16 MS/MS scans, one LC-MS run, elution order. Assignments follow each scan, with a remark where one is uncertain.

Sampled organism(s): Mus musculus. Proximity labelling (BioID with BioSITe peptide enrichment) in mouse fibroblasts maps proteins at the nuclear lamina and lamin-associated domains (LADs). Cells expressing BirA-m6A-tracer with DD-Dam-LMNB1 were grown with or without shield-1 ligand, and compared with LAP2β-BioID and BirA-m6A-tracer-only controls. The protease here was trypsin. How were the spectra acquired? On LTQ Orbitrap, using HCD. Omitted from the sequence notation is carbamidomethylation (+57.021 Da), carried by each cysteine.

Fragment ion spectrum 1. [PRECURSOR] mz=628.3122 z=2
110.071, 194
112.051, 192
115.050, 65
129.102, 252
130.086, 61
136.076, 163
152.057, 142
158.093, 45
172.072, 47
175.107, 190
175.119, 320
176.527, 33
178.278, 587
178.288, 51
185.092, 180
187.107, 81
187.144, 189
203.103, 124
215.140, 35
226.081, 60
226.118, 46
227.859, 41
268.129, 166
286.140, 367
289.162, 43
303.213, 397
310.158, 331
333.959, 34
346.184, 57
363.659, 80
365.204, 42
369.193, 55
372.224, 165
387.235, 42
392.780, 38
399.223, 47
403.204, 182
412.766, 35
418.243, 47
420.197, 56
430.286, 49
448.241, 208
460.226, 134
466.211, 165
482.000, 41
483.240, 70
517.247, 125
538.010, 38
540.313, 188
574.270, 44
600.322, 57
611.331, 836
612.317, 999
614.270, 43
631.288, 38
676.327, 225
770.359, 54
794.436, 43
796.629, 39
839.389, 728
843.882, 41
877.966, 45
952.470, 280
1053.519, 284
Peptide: TTTIYEEDKR
Reliability: high
Close rivals: none in contention
PTMs: none
Neutral mass: 1254.610 Da
Ion assignments: 136.076 (Imm-Y), 158.093 (y1-NH3), 175.107 (a2), 175.119 (y1), 185.092 (b2-H2O), 203.103 (b2), 286.140 (b3-H2O), 303.213 (y2), 399.223 (b4-H2O), 418.243 (y3), 420.197 (y6^2+), 676.327 (y5), 839.389 (y6), 952.470 (y7), 1053.519 (y8)

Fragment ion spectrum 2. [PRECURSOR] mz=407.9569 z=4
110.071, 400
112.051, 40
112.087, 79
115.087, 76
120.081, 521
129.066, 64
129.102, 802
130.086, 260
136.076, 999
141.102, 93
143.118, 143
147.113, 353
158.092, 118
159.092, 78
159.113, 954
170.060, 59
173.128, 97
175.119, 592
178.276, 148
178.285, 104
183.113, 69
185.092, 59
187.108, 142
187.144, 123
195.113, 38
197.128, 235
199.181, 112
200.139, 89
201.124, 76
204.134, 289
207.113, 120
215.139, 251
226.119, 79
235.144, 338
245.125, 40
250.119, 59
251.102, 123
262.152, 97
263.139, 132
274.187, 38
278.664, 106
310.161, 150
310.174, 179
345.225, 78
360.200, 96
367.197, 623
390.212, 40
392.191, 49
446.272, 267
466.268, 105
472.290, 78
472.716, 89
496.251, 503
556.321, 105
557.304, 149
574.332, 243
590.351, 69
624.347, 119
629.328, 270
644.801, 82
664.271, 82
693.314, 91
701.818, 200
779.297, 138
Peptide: IINYRDDDKSFSR
Reliability: high
Close rivals: none in contention
PTMs: none
Neutral mass: 1627.798 Da
Ion assignments: 112.087 (Imm-R-NH3), 120.081 (Imm-F), 136.076 (Imm-Y), 158.092 (y1-NH3), 175.119 (y1), 199.181 (a2), 245.125 (y2-NH3), 262.152 (y2), 392.191 (y3-NH3), 496.251 (y4), 624.347 (y5), 644.801 (y10^2+), 693.314 (y11-NH3^2+), 701.818 (y11^2+)

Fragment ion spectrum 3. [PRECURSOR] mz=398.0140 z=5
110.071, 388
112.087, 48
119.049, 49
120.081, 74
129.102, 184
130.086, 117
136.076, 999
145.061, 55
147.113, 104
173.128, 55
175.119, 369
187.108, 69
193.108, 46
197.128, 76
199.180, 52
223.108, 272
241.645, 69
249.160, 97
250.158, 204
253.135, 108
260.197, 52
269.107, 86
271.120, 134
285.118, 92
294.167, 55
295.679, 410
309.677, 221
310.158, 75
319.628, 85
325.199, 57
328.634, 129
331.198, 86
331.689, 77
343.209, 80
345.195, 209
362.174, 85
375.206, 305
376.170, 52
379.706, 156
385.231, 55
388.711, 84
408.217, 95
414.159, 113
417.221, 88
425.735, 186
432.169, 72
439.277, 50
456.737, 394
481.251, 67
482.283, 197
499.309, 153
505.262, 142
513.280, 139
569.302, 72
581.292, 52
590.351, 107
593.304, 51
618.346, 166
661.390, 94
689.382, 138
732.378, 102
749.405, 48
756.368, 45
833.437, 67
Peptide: HRGPGLASGQLYSYPARR
Reliability: high
Close rivals: none in contention
PTMs: none
Neutral mass: 1985.034 Da
Ion assignments: 110.071 (Imm-H), 112.087 (Imm-R-NH3), 136.076 (Imm-Y), 145.061 (internal SG), 175.119 (y1), 241.645 (y4-NH3^2+), 250.158 (y4^2+), 253.135 (b5^2+), 294.167 (b2), 309.677 (b6^2+), 325.199 (internal PAR), 331.689 (y5^2+), 345.195 (b7^2+), 375.206 (y6^2+), 379.706 (b8-H2O^2+), 385.231 (y3-NH3), 388.711 (b8^2+), 408.217 (b9-H2O^2+), 417.221 (b9^2+), 456.737 (y7^2+), 481.251 (b10^2+), 482.283 (y4-NH3), 499.309 (y4), 505.262 (b5), 513.280 (y8^2+), 590.351 (a6), 618.346 (b6), 661.390 (a7), 689.382 (b7), 732.378 (y6-NH3), 749.405 (y6), 833.437 (b9)

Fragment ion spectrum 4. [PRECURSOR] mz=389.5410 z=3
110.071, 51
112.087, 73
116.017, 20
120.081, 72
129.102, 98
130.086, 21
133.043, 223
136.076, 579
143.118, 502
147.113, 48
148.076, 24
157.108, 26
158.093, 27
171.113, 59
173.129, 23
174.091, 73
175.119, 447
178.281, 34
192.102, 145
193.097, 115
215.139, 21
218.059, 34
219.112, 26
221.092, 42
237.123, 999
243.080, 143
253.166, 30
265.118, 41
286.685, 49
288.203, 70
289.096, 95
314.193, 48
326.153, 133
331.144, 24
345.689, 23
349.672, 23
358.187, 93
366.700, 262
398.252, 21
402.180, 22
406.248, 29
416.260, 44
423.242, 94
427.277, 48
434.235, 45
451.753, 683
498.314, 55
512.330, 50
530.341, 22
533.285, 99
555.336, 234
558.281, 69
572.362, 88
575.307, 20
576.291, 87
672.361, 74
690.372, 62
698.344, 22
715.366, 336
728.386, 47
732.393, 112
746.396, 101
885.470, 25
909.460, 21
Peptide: TYGICGAIRR
Reliability: high
Close rivals: none in contention
PTMs: only the fixed ones
Neutral mass: 1165.601 Da
Ion assignments: 112.087 (Imm-R-NH3), 133.043 (Imm-C(cam)), 136.076 (Imm-Y), 143.118 (internal GI-CO), 157.108 (y1-H2O), 158.093 (y1-NH3), 171.113 (internal GI), 175.119 (y1), 193.097 (internal YG-CO), 218.059 (internal CG), 221.092 (internal YG), 237.123 (a2), 265.118 (b2), 286.685 (y5^2+), 289.096 (internal CGA), 314.193 (y2-NH3), 331.144 (internal GIC), 358.187 (y6-NH3^2+), 366.700 (y6^2+), 398.252 (internal GAIR), 402.180 (internal ICGA), 423.242 (y7^2+), 427.277 (y3-NH3), 451.753 (y8^2+), 498.314 (y4-NH3), 533.285 (y9^2+), 555.336 (y5-NH3), 572.362 (y5), 715.366 (y6-NH3), 732.393 (y6), 885.470 (y8-NH3)

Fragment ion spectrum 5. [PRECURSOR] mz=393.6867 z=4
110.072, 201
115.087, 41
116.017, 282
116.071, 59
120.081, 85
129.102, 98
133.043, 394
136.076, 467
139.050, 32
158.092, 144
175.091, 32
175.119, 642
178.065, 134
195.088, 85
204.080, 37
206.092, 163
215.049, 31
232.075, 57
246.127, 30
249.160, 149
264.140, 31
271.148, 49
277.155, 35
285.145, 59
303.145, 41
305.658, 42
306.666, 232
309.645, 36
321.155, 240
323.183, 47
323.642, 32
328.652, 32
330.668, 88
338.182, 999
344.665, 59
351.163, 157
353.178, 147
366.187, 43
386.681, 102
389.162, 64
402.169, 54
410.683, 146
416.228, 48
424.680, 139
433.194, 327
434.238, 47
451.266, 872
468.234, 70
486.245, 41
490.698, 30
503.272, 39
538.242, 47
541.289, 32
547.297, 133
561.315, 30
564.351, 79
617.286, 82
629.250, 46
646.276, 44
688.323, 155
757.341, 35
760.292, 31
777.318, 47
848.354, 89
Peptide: HGKYMACCLLYR
Reliability: high
Close rivals: none in contention
PTMs: only the fixed ones
Neutral mass: 1570.718 Da
Ion assignments: 110.072 (Imm-H), 133.043 (Imm-C(cam)), 136.076 (Imm-Y), 158.092 (y1-NH3), 175.119 (y1), 195.088 (b2), 204.080 (internal AC-CO), 232.075 (internal AC), 249.160 (internal LY-CO), 277.155 (internal LY), 321.155 (y2-NH3), 323.183 (b3), 338.182 (y2), 344.665 (b6^2+), 424.680 (b7^2+), 434.238 (y3-NH3), 451.266 (y3), 468.234 (b4-H2O), 486.245 (b4), 564.351 (y4), 617.286 (b5), 688.323 (b6), 848.354 (b7)

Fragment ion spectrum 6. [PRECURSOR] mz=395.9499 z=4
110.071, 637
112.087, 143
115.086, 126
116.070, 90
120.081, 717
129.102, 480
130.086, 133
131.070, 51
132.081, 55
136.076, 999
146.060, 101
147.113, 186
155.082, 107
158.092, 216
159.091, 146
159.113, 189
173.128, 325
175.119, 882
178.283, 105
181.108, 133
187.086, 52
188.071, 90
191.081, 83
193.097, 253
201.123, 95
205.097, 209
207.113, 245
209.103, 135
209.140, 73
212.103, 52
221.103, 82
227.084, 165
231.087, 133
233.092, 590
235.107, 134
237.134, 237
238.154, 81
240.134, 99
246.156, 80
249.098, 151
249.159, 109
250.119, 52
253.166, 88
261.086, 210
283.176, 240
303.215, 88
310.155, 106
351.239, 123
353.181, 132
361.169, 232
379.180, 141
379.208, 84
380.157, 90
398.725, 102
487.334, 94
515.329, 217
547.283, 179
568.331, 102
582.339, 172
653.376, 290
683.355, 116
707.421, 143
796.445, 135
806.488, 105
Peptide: SFNYSSVLDQHKR
Reliability: high
Close rivals: none in contention
PTMs: none
Neutral mass: 1579.770 Da
Ion assignments: 110.071 (Imm-H), 112.087 (Imm-R-NH3), 120.081 (Imm-F), 136.076 (Imm-Y), 158.092 (y1-NH3), 175.119 (y1), 207.113 (a2), 235.107 (b2), 303.215 (y2), 398.725 (y6^2+), 568.331 (y4), 683.355 (y5), 796.445 (y6)

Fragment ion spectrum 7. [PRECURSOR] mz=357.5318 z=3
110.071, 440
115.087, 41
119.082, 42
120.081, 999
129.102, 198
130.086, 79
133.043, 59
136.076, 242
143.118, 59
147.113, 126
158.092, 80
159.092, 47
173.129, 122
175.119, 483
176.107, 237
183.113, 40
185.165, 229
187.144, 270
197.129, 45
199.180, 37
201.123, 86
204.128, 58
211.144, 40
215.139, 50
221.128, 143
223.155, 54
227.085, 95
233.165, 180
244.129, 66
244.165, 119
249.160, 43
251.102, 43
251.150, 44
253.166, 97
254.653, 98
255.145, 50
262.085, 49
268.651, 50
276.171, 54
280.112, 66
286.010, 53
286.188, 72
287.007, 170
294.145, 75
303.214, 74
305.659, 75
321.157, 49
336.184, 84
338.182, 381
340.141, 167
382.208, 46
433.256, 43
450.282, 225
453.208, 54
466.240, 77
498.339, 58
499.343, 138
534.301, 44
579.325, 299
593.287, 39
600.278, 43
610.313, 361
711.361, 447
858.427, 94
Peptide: VLFTCFKR
Reliability: high
Close rivals: none in contention
PTMs: only the fixed ones
Neutral mass: 1069.574 Da
Ion assignments: 120.081 (Imm-F), 133.043 (Imm-C(cam)), 158.092 (y1-NH3), 175.119 (y1), 185.165 (a2), 286.188 (y2-NH3), 303.214 (y2), 305.659 (y4^2+), 433.256 (y3-NH3), 450.282 (y3), 593.287 (y4-NH3), 610.313 (y4), 711.361 (y5), 858.427 (y6)

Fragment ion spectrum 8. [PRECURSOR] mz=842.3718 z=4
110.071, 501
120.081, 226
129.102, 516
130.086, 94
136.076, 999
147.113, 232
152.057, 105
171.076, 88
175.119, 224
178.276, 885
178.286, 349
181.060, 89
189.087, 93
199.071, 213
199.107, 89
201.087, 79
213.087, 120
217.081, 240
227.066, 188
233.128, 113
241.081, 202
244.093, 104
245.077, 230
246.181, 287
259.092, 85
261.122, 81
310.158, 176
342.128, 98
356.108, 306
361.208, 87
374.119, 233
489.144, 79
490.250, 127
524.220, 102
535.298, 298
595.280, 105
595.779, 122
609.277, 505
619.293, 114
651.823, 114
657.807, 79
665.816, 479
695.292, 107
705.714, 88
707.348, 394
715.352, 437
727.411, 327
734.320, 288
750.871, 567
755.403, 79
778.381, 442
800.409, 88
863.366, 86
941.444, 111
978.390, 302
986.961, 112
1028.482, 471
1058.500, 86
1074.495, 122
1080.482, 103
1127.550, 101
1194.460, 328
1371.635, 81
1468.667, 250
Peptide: CGSGPVHISGQHLVAVEEDAESEDEDEEDVK
Reliability: high
Close rivals: none in contention
PTMs: only the fixed ones
Neutral mass: 3365.458 Da
Ion assignments: 110.071 (Imm-H), 129.102 (y1-H2O), 130.086 (y1-NH3), 147.113 (y1), 246.181 (y2), 356.108 (internal EED-H2O), 361.208 (y3), 374.119 (internal EED), 489.144 (internal EDED), 490.250 (y4), 609.277 (b12^2+), 619.293 (y5), 665.816 (b13^2+), 695.292 (b7), 715.352 (b14^2+), 734.320 (y6), 750.871 (b15^2+), 800.409 (b16^2+), 863.366 (y7), 978.390 (y8), 986.961 (b19^2+), 1080.482 (b11), 1194.460 (y10)

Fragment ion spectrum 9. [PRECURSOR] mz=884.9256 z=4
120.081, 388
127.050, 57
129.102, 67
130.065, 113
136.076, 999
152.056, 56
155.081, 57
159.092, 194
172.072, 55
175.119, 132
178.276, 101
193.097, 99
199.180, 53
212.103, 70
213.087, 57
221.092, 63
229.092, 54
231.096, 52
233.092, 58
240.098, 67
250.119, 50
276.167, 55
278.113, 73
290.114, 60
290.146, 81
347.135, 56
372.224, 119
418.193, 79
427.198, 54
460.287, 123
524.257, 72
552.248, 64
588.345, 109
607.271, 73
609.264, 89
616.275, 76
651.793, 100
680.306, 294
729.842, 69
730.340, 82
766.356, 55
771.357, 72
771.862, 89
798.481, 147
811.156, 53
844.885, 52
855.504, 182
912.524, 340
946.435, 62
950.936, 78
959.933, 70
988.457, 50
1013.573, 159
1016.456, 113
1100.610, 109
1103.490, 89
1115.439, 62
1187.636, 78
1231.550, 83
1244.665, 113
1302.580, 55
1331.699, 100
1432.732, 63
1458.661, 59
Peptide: RTEHNQSYSQAGVTETEWTSGSSTGGPLQALTR
Reliability: high
Close rivals: none in contention
PTMs: none
Neutral mass: 3535.673 Da
Ion assignments: 136.076 (Imm-Y), 155.081 (internal GP), 159.092 (Imm-W), 175.119 (y1), 212.103 (internal GGP), 213.087 (internal TE-H2O), 231.096 (internal TE), 276.167 (y2), 372.224 (y3-NH3), 418.193 (b7-H2O^2+), 427.198 (b7^2+), 460.287 (y4), 524.257 (b4), 552.248 (b9^2+), 588.345 (y5), 607.271 (b10-H2O^2+), 616.275 (b10^2+), 651.793 (b11^2+), 680.306 (b12^2+), 729.842 (b13^2+), 730.340 (b13^2+ isotope), 766.356 (b6), 771.357 (b14-H2O^2+), 771.862 (b14-H2O^2+ isotope), 798.481 (y7), 844.885 (b15^2+), 855.504 (y8), 912.524 (y9), 959.933 (b17^2+), 988.457 (a8), 1013.573 (y10), 1016.456 (b8), 1100.610 (y11), 1103.490 (b9), 1187.636 (y12), 1231.550 (b10), 1244.665 (y13), 1302.580 (b11), 1331.699 (y14), 1432.732 (y15), 1458.661 (b13)

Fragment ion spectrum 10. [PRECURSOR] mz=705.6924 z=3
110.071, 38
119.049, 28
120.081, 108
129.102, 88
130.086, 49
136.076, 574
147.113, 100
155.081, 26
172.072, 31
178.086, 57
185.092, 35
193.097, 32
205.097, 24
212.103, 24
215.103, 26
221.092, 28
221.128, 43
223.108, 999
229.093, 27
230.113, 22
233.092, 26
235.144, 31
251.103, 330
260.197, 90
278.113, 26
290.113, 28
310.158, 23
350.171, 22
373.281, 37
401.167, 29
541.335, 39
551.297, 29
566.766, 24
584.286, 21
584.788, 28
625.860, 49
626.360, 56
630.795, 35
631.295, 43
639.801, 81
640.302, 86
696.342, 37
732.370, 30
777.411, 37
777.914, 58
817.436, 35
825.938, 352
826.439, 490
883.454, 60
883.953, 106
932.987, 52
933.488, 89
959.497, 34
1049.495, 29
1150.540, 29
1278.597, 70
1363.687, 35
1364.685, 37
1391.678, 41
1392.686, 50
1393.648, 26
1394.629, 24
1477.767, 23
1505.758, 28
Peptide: SYVDPSTDERLSYTQLLK
Reliability: fairly high
Close rivals: none in contention
PTMs: none
Neutral mass: 2114.055 Da
Ion assignments: 129.102 (y1-H2O), 130.086 (y1-NH3), 136.076 (Imm-Y), 147.113 (y1), 185.092 (internal PS), 212.103 (internal TQ-H2O), 215.103 (internal VD), 223.108 (a2), 230.113 (internal TQ), 233.092 (b2-H2O), 251.103 (b2), 260.197 (y2), 350.171 (b3), 373.281 (y3), 401.167 (internal DPST), 625.860 (y10^2+), 626.360 (y10^2+ isotope), 777.411 (y13^2+), 777.914 (y13^2+ isotope), 825.938 (y14^2+), 826.439 (y14^2+ isotope), 883.454 (y15^2+), 883.953 (y15^2+ isotope), 932.987 (y16^2+), 933.488 (y16^2+ isotope)

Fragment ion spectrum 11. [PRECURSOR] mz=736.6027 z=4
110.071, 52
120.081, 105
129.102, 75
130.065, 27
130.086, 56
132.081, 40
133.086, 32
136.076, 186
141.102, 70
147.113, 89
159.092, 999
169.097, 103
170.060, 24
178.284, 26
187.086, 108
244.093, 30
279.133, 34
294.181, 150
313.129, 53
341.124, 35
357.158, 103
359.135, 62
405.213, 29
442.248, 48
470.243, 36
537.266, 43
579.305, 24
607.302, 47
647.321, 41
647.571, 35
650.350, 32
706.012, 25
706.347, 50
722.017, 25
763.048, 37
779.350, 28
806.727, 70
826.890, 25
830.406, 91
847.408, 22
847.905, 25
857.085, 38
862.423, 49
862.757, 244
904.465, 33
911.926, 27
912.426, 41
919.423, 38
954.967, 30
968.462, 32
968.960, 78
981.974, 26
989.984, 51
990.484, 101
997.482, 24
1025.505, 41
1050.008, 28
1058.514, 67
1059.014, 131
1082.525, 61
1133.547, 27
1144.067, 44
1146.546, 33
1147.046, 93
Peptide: DGWPAMGIHGDKSQQERDWVLNEFK
Reliability: fairly high
Close rivals: none in contention
PTMs: none
Neutral mass: 2942.382 Da
Ion assignments: 110.071 (Imm-H), 120.081 (Imm-F), 129.102 (y1-H2O), 130.086 (y1-NH3), 141.102 (internal PA-CO), 147.113 (y1), 159.092 (Imm-W), 169.097 (internal PA), 244.093 (internal NE), 294.181 (y2), 341.124 (b3-H2O), 357.158 (internal PAMG), 359.135 (b3), 405.213 (y3-H2O), 470.243 (internal PAMGI), 537.266 (y4), 607.302 (internal PAMGIH), 650.350 (y5), 706.012 (y17^3+), 706.347 (y17^3+ isotope), 862.423 (y22^3+), 989.984 (y16^2+), 990.484 (y16^2+ isotope), 1050.008 (y17-NH3^2+), 1058.514 (y17^2+), 1059.014 (y17^2+ isotope)

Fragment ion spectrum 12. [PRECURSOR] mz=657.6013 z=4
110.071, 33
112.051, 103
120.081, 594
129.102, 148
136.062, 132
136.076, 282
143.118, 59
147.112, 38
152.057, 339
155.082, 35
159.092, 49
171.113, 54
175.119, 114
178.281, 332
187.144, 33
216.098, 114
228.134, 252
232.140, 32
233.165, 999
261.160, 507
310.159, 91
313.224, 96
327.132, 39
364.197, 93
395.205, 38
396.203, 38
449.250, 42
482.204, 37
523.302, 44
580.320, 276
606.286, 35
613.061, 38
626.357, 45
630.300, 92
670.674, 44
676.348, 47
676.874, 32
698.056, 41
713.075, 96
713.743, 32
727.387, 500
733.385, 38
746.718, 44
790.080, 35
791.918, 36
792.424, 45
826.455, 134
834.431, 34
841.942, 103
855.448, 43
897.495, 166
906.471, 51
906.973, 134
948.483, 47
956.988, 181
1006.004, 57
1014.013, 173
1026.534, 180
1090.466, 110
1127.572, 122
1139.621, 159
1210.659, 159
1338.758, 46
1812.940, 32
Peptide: LFIGGLNTETNEKALEAVFGKYGR
Reliability: high
Close rivals: none in contention
PTMs: none
Neutral mass: 2626.376 Da
Ion assignments: 120.081 (Imm-F), 136.076 (Imm-Y), 143.118 (internal IG-CO), 171.113 (internal IG), 175.119 (y1), 216.098 (internal NT), 228.134 (internal LN), 232.140 (y2), 233.165 (a2), 261.160 (b2), 313.224 (internal KAL), 364.197 (y6^2+), 395.205 (y3), 449.250 (y8^2+), 523.302 (y4), 580.320 (y5), 676.348 (y18^3+), 727.387 (y6), 792.424 (b15-H2O^2+), 826.455 (y7), 841.942 (y15^2+), 897.495 (y8), 906.471 (y16^2+), 948.483 (y17-NH3^2+), 956.988 (y17^2+), 1014.013 (y18^2+), 1026.534 (y9), 1127.572 (y21^2+), 1139.621 (y10), 1210.659 (y11), 1338.758 (y12)

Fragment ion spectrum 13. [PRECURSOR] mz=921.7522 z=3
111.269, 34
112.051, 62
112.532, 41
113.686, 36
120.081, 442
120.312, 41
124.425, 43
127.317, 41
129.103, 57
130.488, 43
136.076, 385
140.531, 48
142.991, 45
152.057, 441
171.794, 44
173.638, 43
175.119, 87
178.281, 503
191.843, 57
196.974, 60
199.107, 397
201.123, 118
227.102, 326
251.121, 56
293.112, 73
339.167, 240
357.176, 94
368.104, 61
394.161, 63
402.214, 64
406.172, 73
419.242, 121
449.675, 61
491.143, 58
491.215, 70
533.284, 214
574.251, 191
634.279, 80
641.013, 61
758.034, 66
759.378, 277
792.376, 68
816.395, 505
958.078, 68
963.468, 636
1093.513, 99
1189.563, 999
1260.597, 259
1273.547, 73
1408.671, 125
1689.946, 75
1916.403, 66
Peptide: EVQYNPTYETMFAPEFGPENPFR
Reliability: fairly high
Close rivals: none in contention
PTMs: none
Neutral mass: 2762.235 Da
Ion assignments: 120.081 (Imm-F), 136.076 (Imm-Y), 175.119 (y1), 199.107 (internal PT), 201.123 (a2), 227.102 (internal PE), 293.112 (internal YE), 339.167 (b3-H2O), 357.176 (b3), 394.161 (internal TYE), 402.214 (y3-NH3), 406.172 (internal QYN), 419.242 (y3), 491.215 (internal PTYE), 533.284 (y4), 634.279 (b5), 759.378 (y6), 816.395 (y7), 963.468 (y8), 1189.563 (y10), 1260.597 (y11)

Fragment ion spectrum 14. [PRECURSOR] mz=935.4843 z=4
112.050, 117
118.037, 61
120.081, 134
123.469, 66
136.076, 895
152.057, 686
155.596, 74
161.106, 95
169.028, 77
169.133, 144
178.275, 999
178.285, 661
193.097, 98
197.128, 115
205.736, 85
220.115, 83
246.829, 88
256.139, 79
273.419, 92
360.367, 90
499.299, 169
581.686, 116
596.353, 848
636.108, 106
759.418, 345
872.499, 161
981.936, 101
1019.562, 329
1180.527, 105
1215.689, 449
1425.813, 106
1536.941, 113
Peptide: TVPVSSNDAPSGTLQEAAALTSTDPLPVFLYPPVQR
Reliability: low
Close rivals: none in contention
Neutral mass: 3737.908 Da
Ion assignments: 120.081 (Imm-F), 136.076 (Imm-Y), 169.133 (internal VP-CO), 197.128 (internal VP), 499.299 (y4), 596.353 (y5), 759.418 (y6), 872.499 (y7), 1019.562 (y8), 1215.689 (y10), 1425.813 (y12)

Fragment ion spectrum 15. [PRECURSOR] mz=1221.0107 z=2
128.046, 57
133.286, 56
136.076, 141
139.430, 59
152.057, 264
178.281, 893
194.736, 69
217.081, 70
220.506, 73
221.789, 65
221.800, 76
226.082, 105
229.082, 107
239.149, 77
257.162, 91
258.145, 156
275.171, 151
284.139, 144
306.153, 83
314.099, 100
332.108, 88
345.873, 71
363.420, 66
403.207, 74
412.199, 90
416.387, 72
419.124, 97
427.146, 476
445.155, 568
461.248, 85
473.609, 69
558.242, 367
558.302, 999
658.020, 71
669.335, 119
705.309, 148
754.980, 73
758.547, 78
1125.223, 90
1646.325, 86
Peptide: (+42.01)-ADTDLFMECEEEELEPWQK
Reliability: fairly high
Close rivals: none in contention
PTMs: acetylation on the N-terminus
Neutral mass: 2440.007 Da
Ion assignments: 217.081 (internal DT), 229.082 (b2), 257.162 (y2-H2O), 258.145 (y2-NH3), 275.171 (y2), 284.139 (internal PW), 314.099 (internal DTD-H2O), 332.108 (internal DTD), 412.199 (internal PWQ), 419.124 (internal ECE), 427.146 (b4-H2O), 445.155 (b4), 461.248 (y3), 558.242 (b5), 558.302 (y4), 669.335 (y5-H2O), 705.309 (b6)

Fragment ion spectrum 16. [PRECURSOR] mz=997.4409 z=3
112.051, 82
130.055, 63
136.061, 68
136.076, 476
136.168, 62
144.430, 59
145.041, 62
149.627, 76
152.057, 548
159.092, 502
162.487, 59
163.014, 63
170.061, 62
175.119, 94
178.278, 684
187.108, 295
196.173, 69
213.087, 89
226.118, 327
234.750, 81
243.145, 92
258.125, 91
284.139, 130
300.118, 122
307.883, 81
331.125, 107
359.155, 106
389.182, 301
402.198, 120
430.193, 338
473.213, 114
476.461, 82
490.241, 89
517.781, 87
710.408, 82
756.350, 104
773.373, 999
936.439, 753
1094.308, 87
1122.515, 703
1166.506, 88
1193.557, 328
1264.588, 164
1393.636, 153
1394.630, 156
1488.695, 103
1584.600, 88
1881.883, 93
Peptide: DVSGAMPDSYSPQYVEAAWYPWWER
Reliability: fairly high
Close rivals: none in contention
PTMs: none
Neutral mass: 2989.301 Da
Ion assignments: 136.076 (Imm-Y), 159.092 (Imm-W), 175.119 (y1), 187.108 (a2), 213.087 (internal PD), 226.118 (internal PQ), 258.125 (internal AW), 284.139 (internal PW), 300.118 (internal PDS), 359.155 (b4), 389.182 (internal PQY), 402.198 (a5), 430.193 (b5), 473.213 (y3-NH3), 490.241 (y3), 756.350 (y5-NH3), 773.373 (y5), 936.439 (y6), 1122.515 (y7), 1193.557 (y8), 1264.588 (y9), 1393.636 (y10), 1394.630 (y10 isotope)